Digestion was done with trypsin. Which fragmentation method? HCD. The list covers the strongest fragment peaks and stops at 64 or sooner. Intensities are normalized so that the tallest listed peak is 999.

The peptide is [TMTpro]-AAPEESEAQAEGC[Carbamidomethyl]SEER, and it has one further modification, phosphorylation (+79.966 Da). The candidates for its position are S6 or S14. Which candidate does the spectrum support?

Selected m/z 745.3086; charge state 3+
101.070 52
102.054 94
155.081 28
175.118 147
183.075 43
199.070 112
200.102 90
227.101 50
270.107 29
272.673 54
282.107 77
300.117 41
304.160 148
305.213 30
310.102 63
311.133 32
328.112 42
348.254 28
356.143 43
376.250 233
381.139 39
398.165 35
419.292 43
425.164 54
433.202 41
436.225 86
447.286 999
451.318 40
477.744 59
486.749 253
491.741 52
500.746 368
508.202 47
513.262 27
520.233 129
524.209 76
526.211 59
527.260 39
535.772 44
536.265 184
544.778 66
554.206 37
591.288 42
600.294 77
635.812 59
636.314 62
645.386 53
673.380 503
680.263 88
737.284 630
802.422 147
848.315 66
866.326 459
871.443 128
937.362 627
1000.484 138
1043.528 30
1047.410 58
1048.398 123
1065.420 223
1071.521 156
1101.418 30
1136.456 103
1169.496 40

With the modification on S6 there is a fit to y6 at 737.284, y7 at 866.326 and y8 at 937.362; with it on S14 there is not. Modification site S6, peptide [TMTpro]-AAPEES[Phospho]EAQAEGC[Carbamidomethyl]SEER.

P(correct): 99%
Peak assignments:
m/z 101.070: immonium Q
m/z 102.054: immonium E
m/z 175.118: y1
m/z 200.102: AQ internal
m/z 227.101: PE internal
m/z 304.160: y2
m/z 305.213: tag ion
m/z 348.254: a1
m/z 356.143: PEE internal
m/z 376.250: b1
m/z 419.292: a2
m/z 433.202: y3
m/z 447.286: b2
m/z 520.233: y4
m/z 524.209: y9-H2O++
m/z 645.386: a4
m/z 673.380: b4
m/z 680.263: y5
m/z 737.284: y6
m/z 802.422: b5
m/z 848.315: y7-H2O
m/z 866.326: y7
m/z 871.443: b6-H3PO4
m/z 937.362: y8
m/z 1000.484: b7-H3PO4
m/z 1047.410: y9-H2O
m/z 1048.398: y9-NH3
m/z 1065.420: y9
m/z 1071.521: b8-H3PO4
m/z 1136.456: y10
m/z 1169.496: b8